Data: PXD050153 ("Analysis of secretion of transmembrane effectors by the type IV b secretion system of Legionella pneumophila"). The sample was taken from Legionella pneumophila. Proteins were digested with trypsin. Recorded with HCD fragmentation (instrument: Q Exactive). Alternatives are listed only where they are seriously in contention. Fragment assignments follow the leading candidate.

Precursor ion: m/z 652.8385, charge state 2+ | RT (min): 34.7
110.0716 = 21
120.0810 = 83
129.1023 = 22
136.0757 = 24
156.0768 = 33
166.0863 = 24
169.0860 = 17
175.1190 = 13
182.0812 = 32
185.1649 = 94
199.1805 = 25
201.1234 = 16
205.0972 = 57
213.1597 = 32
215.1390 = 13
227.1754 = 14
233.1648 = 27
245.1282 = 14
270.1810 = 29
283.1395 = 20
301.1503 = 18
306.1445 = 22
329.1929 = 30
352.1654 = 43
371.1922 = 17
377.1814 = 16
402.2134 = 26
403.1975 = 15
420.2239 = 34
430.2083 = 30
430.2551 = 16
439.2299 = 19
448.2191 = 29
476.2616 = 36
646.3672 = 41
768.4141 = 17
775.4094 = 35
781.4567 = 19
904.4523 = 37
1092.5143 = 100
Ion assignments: y1 +R at 175.1190, y3 +PG at 329.1929, y4 +F at 476.2616, y6 +GI at 646.3672, y7 +E at 775.4094, y8 +E at 904.4523, y10 +GM at 1092.5143, b2 +LV at 213.1597, b3 +G at 270.1810, a2 at 185.1649, int(FP) at 245.1282, imm. F at 120.0810
Hits:
1. LVGMEEGIFPGR - near certain, 99%
Monoisotopic mass: 1303.6595 Da | Explained intensity: 45% | Bonds covered: 8 of 11 | Specificity: one end was not made by the enzyme | Order not fixed by the main ion series: L1-V2, G7-I8, P10-G11